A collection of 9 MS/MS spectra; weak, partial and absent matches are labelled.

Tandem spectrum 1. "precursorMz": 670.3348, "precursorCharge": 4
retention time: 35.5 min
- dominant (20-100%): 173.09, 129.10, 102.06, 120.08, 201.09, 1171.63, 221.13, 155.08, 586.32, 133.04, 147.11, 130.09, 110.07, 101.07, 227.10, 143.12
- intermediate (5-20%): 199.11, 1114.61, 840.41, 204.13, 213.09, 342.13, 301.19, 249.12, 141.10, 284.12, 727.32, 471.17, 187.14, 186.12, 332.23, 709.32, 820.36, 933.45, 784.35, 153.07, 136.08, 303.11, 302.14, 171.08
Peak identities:
* 101.07 = immonium Q
* 102.06 = immonium E
* 110.07 = immonium H
* 120.08 = immonium F
* 129.10 = y1-H2O
* 130.09 = y1-NH3
* 133.04 = immonium C(cam)
* 147.11 = y1
* 173.09 = a2
* 199.11 = int PE-CO
* 201.09 = b2
* 221.13 = int TF-CO
* 227.10 = int PE
* 249.12 = int TF
* 284.12 = b3-H2O
* 302.14 = b3
* 332.23 = y2
* 342.13 = int PED
* 471.17 = int PEDE
* 586.32 = y9++
* 727.32 = int PEDEKQ
* 1171.63 = y9
Best hit: AETFTFHADIC[Carbamidomethyl]TLPEDEKQIK[Carbamidomethyl]K (very low, 30%)
Observed mass: 2677.310 Da

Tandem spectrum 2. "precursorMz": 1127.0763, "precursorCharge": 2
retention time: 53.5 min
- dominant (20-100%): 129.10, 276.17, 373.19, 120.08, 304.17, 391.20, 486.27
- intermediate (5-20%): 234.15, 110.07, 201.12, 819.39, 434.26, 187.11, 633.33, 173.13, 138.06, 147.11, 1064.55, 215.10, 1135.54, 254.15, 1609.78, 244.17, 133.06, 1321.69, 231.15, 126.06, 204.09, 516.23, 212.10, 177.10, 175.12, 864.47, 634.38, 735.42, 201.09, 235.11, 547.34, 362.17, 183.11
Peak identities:
* 120.08 = immonium F
* 129.10 = a1
* 147.11 = y1
* 173.13 = int SL-CO
* 183.11 = int SL-H2O
* 187.11 = int VS
* 201.09 = int EA
* 201.12 = int SL
* 234.15 = y2
* 235.11 = int FS
* 276.17 = a2
* 304.17 = b2
* 373.19 = b3-H2O
* 391.20 = b3
* 434.26 = y4
* 486.27 = b4-H2O
* 547.34 = y5
* 633.33 = b5
* 634.38 = y6
* 735.42 = y7
* 819.39 = b7
* 864.47 = y8
* 1064.55 = y10
* 1321.69 = y13
Best hit: [Carbamidomethyl]-VFSLEADLSGIAEETSLTVSK (medium, 75%)
Observed mass: 2252.138 Da

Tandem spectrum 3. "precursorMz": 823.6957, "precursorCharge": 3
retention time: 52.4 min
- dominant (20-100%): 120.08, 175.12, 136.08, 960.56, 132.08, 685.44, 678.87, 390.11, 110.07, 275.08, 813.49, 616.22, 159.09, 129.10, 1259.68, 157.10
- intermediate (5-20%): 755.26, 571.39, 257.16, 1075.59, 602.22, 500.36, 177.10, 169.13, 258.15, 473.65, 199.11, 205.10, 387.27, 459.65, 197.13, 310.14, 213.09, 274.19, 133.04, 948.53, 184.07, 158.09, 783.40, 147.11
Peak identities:
* 120.08 = immonium F
* 129.10 = int VG-CO
* 133.04 = immonium C(cam)
* 136.08 = immonium Y
* 157.10 = int VG
* 158.09 = y1-NH3
* 175.12 = y1
* 257.16 = y2-NH3
* 274.19 = y2
* 275.08 = b2
* 387.27 = y3
* 390.11 = b3
* 500.36 = y4
* 571.39 = y5
* 685.44 = y6
* 813.49 = y7
* 960.56 = y8
* 1075.59 = y9
Best hit: NC[Carbamidomethyl]DLFEEVGEYDFQNALIVR, carrying a calcium ion in place of two protons (+37.947 Da) at an undetermined site (fairly high, 90%)
From protein: Albumin (ALB, P35747)
Observed mass: 2468.065 Da

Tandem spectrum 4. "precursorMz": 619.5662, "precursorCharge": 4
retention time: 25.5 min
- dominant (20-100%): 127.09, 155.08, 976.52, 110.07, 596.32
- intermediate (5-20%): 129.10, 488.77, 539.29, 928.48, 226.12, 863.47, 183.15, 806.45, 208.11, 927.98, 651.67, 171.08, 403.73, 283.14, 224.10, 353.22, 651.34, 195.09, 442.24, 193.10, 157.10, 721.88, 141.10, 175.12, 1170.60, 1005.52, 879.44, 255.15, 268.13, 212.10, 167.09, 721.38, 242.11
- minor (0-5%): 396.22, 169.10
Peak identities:
* 110.07 = immonium H
* 127.09 = a2
* 141.10 = int PA-CO
* 155.08 = b2
* 167.09 = int GH-CO
* 169.10 = int PA
* 171.08 = int P[Oxidation]G
* 175.12 = y1
* 195.09 = int GH
* 208.11 = b3-H2O
* 224.10 = int GPS-H2O
* 226.12 = b3
* 242.11 = int GPS
* 255.15 = y2-NH3
* 268.13 = int GPP[Oxidation]
* 283.14 = b4
* 396.22 = int PP[Oxidation]GK
* 403.73 = y8++
* 442.24 = y4
* 488.77 = y10++
* 539.29 = y5
* 596.32 = y6
* 651.34 = y20+++
* 651.67 = y20+++ 13C
* 721.38 = y15++
* 721.88 = y15++ 13C
* 806.45 = y8
* 863.47 = y9
* 927.98 = y19++
* 928.48 = y19++ 13C
* 976.52 = y10
* 1170.60 = y12
Best hit: GPAGPSGPP[Oxidation]GKDGTLGHP[Oxidation]GPIGPP[Oxidation]GPR (medium, 65%)
Observed mass: 2474.236 Da

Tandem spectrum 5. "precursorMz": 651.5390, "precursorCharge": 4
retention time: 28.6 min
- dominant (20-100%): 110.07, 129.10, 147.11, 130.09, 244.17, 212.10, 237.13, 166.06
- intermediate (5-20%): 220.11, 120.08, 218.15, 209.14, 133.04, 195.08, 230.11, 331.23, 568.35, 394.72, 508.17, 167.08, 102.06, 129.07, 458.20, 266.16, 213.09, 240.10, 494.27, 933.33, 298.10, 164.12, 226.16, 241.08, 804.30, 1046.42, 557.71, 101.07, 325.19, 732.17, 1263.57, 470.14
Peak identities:
* 102.06 = immonium E
* 110.07 = immonium H
* 129.10 = y1-H2O
* 130.09 = y1-NH3
* 133.04 = immonium C(cam)
* 147.11 = y1
* 209.14 = a2
* 218.15 = y2
* 237.13 = b2
* 266.16 = int HK
* 298.10 = int C[Carbamidomethyl]H
* 331.23 = y3
* 394.72 = y7++
* 458.20 = int ADDR
* 470.14 = int C[Carbamidomethyl]HGD
* 494.27 = b4
* 557.71 = b9++
* 1263.57 = y11
Best hit: VHKEC[Trioxidation]C[Carbamidomethyl]HGDLLEC[Carbamidomethyl]ADDRADLAK (very low, 35%)
Observed mass: 2602.127 Da

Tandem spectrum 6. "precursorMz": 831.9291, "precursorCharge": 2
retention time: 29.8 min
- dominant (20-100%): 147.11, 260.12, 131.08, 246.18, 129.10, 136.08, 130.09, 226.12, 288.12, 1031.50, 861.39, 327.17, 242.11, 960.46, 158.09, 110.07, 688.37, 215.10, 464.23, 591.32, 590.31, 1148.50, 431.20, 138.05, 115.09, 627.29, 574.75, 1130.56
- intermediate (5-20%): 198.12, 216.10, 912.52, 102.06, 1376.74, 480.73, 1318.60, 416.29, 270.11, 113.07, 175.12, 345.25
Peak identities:
* 102.06 = immonium E
* 110.07 = immonium H
* 129.10 = y1-H2O
* 130.09 = y1-NH3
* 131.08 = a1
* 136.08 = immonium Y
* 147.11 = y1
* 198.12 = int PQ-CO
* 226.12 = int PQ
* 246.18 = y2
* 260.12 = a2
* 270.11 = b2-H2O
* 288.12 = b2
* 327.17 = int PQT
* 345.25 = y3
* 416.29 = y4
* 464.23 = int PQTH
* 574.75 = b9++
* 627.29 = int PQTHY
* 688.37 = y12++
* 912.52 = y8
* 1148.50 = b9
* 1318.60 = b11
Best hit: [Carbamidomethyl]-TEPQTHYYAVAVVK (medium, 65%); alternatively TE[Carbamidomethyl]PQTHYYAVAVVK (very low, 10%)
These differ only in where the modification sits.
Observed mass: 1661.844 Da

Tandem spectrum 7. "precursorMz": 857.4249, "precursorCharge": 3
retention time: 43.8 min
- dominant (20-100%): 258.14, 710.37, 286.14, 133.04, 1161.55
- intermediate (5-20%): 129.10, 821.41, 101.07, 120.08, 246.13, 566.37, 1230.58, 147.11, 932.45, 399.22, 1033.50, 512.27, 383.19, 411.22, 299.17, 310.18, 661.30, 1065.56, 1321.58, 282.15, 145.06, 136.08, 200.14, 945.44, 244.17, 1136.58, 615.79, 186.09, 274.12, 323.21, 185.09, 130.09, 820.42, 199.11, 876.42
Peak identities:
* 101.07 = immonium Q
* 120.08 = immonium F
* 129.10 = y1-H2O
* 130.09 = y1-NH3
* 133.04 = immonium C(cam)
* 136.08 = immonium Y
* 145.06 = a1
* 147.11 = y1
* 186.09 = int AN
* 199.11 = int PT
* 246.13 = int C[Carbamidomethyl]L-CO
* 258.14 = a2
* 274.12 = int C[Carbamidomethyl]L
* 286.14 = b2
* 299.17 = int LAN
* 310.18 = y2
* 399.22 = b3
* 411.22 = y3
* 512.27 = y4
* 661.30 = b10++
* 710.37 = y6
* 820.42 = y7-H2O
* 821.41 = y7-NH3
* 932.45 = b7
* 1033.50 = b8
* 1065.56 = y9
* 1161.55 = b9
* 1321.58 = b10
Best hit: [Carbamidomethyl]-DLLFRDDTQC[Carbamidomethyl]LANLQPTTTYK (medium, 65%); alternatively D[Carbamidomethyl]LLFRDDTQC[Carbamidomethyl]LANLQPTTTYK (very low, 10%)
These differ only in where the modification sits.
Observed mass: 2569.253 Da

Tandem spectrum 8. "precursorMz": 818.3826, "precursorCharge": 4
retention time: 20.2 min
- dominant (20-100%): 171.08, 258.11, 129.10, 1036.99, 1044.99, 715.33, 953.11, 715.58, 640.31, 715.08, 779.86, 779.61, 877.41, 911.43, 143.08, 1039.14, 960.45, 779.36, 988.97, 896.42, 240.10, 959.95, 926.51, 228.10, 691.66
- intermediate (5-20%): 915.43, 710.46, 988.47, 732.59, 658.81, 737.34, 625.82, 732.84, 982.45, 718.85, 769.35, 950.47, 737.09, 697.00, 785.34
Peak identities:
* 129.10 = a2
* 228.10 = int P[Oxidation]GG
* 240.10 = int P[Oxidation]GS-H2O
* 258.11 = int P[Oxidation]GS
* 625.82 = y13++
* 640.31 = y20+++
* 691.66 = y22+++
* 718.85 = y15++
* 779.36 = y34++++
* 779.61 = y34++++ 13C
* 779.86 = y34++++ 13C2
* 877.41 = y28+++
* 896.42 = y29+++
* 911.43 = y19++
* 915.43 = y30+++
* 950.47 = y10
* 953.11 = y31+++
* 959.95 = y20++
* 960.45 = y20++ 13C
* 988.47 = y21++
* 988.97 = y21++ 13C
* 1036.99 = y22++
Best hit: GVP[Oxidation]GSP[Oxidation]GGP[Oxidation]GSDGKPGPP[Oxidation]GSQGESGRP[Oxidation]GPP[Oxidation]GPSGPR (very low, 25%)
Observed mass: 3269.501 Da

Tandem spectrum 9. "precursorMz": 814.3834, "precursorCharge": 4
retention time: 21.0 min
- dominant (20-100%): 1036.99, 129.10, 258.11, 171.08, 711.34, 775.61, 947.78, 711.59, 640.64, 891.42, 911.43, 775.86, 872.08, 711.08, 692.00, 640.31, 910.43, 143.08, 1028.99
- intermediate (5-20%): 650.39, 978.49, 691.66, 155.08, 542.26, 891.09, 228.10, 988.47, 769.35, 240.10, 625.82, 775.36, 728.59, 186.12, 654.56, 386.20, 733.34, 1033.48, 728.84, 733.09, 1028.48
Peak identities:
* 129.10 = a2
* 228.10 = int P[Oxidation]GG
* 240.10 = int P[Oxidation]GS-H2O
* 258.11 = int P[Oxidation]GS
* 542.26 = int PGSDGK
* 625.82 = y13++
* 640.31 = b15++
* 691.66 = y22+++
* 692.00 = y22+++ 13C
* 775.36 = y34++++
* 775.61 = y34++++ 13C
* 775.86 = y34++++ 13C2
* 872.08 = y28+++
* 891.09 = y29+++
* 891.42 = y29+++ 13C
* 911.43 = y19++
* 947.78 = y31+++
* 988.47 = y21++
* 1028.48 = y22-NH3++
* 1028.99 = y22-NH3++ 13C
* 1033.48 = y34+++
* 1036.99 = y22++
Best hit: GVP[Oxidation]GSP[Oxidation]GGPGSDGKPGPP[Oxidation]GSQGESGRP[Oxidation]GPP[Oxidation]GPSGPR (very low, 25%)
Observed mass: 3253.504 Da

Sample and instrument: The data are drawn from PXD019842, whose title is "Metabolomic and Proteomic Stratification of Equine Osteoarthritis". Species sampled: Equus caballus. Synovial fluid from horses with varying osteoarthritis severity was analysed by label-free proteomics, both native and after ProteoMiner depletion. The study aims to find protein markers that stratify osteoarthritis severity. Proteins were cut into peptides with trypsin. The mass spectrometer used for acquisition was Q Exactive.